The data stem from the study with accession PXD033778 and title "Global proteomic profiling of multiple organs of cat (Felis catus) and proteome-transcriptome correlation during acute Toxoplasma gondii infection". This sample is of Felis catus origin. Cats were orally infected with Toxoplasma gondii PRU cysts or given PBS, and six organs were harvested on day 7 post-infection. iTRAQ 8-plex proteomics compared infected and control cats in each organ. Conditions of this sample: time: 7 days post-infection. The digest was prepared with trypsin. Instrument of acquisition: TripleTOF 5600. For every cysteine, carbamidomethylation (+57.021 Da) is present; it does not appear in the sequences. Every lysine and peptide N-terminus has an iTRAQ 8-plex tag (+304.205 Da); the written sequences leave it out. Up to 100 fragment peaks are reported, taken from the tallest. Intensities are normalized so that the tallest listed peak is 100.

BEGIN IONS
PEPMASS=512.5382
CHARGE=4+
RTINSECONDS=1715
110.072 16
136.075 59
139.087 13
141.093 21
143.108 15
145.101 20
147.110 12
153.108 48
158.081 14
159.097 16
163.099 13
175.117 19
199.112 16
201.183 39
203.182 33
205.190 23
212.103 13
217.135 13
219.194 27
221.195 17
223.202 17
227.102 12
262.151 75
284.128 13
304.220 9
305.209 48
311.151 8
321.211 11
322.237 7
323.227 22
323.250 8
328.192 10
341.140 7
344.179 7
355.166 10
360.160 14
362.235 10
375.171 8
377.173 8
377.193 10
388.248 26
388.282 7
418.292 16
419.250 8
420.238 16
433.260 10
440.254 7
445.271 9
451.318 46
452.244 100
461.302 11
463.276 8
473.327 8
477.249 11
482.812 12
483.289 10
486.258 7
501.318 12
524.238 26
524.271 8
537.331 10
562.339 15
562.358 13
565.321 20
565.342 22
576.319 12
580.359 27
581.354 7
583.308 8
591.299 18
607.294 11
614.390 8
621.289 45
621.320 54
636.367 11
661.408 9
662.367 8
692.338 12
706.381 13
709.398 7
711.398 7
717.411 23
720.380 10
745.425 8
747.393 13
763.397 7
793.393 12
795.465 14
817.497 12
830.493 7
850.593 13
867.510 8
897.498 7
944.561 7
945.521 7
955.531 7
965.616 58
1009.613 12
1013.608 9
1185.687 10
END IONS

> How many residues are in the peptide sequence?
It contains 13 residues.

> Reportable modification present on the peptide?
Yes, this peptide carries oxidation on M1.

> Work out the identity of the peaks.
451.32 is y(1), 580.36 is y(2), 717.41 is y(3), 830.49 is y(4), 944.56 is y(5), 1185.69 is y(8), 452.24 is b(1), 565.34 is b(2), 636.37 is b(3), 562.36 is y(2)-H2O, 537.33 is a(2), 110.07 is imm. H, 305.21 is cleaved tag

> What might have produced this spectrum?
M(ox)LAPEGALNIHEK - high

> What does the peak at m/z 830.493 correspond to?
The ion observed at m/z 830.493 is y(4). It represents the last 4 residues (IHEK), charge 1+.

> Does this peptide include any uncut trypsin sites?
There are none.

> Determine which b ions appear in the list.
b1, b2 and b3.

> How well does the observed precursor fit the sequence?
Theoretical m/z 512.5421; mass error -7.6 ppm.